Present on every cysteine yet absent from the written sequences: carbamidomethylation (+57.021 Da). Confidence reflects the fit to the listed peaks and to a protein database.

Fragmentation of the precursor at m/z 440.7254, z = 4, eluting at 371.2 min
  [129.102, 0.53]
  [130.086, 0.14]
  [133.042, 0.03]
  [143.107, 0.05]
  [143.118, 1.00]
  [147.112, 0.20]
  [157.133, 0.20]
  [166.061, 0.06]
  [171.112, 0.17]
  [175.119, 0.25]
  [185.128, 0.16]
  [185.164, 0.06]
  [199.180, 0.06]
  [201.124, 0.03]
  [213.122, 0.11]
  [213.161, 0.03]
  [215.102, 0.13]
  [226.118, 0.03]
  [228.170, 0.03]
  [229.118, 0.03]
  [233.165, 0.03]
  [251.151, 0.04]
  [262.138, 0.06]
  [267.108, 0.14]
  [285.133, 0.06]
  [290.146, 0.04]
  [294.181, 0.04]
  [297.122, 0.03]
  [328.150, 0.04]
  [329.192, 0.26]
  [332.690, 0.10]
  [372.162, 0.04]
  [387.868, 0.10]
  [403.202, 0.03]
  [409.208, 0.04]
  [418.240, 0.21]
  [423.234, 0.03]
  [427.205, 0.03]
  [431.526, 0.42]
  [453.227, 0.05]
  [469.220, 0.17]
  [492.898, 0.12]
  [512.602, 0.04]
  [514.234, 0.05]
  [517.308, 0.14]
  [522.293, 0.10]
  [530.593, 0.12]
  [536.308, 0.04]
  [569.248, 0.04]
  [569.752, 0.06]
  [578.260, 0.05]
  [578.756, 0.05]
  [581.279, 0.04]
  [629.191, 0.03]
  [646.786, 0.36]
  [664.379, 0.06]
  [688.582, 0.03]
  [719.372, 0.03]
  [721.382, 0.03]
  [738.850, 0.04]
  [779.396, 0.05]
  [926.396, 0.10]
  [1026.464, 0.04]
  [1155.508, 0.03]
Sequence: AVLAIHESCDFVKDR, 0.99
Elemental formula: C76H122N22O24S
Theoretical neutral mass: 1758.8723 Da
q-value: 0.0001
Protein: Terpene cyclase/mutase family member (TRIADDRAFT_22852, B3RQW9)
Residues: 454-468
Precursor neutral mass: 1758.872 Da
Order not fixed by the main ion series: A1-V2, S8-C9
What each peak is:
ion	m/z
immonium C(cam)	133.04
a_2	143.12
int(LA-CO)	157.13
b_2	171.11
y_1	175.12
int(LA)	185.13
int(VL-CO)	185.16
int(VL)	213.16
int(VK)	228.17
int(IH)	251.15
int(HE)	267.11
y_2	290.15
b_6-H2O 2+	294.18
y_5 2+	332.69
y_3	418.24
y_10 3+	431.53
y_11 3+	469.22
y_12 3+	492.90
y_4	517.31
y_13 3+	530.59
y_9-H2O 2+	569.25
y_9-NH3 2+	569.75
y_9 2+	578.26
y_10 2+	646.79
y_5	664.38
y_12 2+	738.85
y_6	779.40
y_8	1026.46
y_9	1155.51

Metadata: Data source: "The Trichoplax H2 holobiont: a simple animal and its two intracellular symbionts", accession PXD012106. The biological source of the sample is Trichoplax sp. H2. Experimental condition: material: whole animals. Proteins were cut into peptides with trypsin. Fragment spectra were generated by HCD and measured on Q Exactive.